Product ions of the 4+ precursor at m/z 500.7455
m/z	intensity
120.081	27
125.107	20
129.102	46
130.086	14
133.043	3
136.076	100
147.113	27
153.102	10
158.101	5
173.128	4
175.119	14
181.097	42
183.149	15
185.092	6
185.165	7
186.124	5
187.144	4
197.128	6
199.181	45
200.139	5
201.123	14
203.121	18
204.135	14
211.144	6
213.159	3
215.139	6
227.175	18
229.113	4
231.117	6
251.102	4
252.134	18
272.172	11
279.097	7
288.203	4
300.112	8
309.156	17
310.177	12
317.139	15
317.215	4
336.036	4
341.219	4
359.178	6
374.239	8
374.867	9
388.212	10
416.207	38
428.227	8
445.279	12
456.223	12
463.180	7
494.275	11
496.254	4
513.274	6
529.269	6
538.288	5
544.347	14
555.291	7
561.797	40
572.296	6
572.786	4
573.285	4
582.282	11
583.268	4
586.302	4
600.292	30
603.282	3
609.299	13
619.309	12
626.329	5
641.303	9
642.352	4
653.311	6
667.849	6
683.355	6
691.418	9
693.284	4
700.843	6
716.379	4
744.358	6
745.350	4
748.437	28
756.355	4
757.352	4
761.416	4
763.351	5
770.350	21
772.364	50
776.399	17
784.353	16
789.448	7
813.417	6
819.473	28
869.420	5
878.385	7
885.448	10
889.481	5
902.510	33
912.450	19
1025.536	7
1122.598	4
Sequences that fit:
#1 C(cam)RVPSYDPLKMDEVYK [0.99]
PTMs: carbamidomethylation on C1
Molecular formula: C88H138N22O27S2
Theoretical neutral mass: 1998.9543 Da
Protein match: 5'-nucleotidase (NT5E, P21589)
Residues whose order the peaks leave open: C1-R2, E13-V14
Assignments:
y1-H2O 129.102
y1-NH3 130.086
a1 133.043
imm(Y) 136.076
y1 147.113
b2-NH3 300.112
y2 310.177
b2 317.139
y9+++ 374.867
a3 388.212
b3 416.207
internal PSYD 463.180
y8++ 513.274
y4 538.288
y9++ 561.797
a5 572.296
b5-H2O 582.282
b5-NH3 583.268
b5 600.292
y10++ 619.309
y5 653.311
y11++ 700.843
y12++ 744.358
b6-H2O 745.350
b6 763.351
y6 784.353
b7 878.385
y7 912.450
y8 1025.536
y9 1122.598
Apparently also in the isolation window: ILYDFTAR, 2+, precursor 499.77. Ions: y1 175.119, b2 227.175, y4 494.275, y5 609.299, y6 772.364, y7 885.448

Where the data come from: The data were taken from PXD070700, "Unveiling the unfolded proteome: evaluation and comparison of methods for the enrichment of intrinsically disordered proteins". The sample derives from Homo sapiens. Recorded for this sample: strain: MDA-MB-231; material: cells; health: breast adenocarcinoma; medium: DMEM with 10% fetal bovine serum. Proteins were subjected to digestion with trypsin. Fragment spectra were generated by HCD and measured on Orbitrap Exploris 240.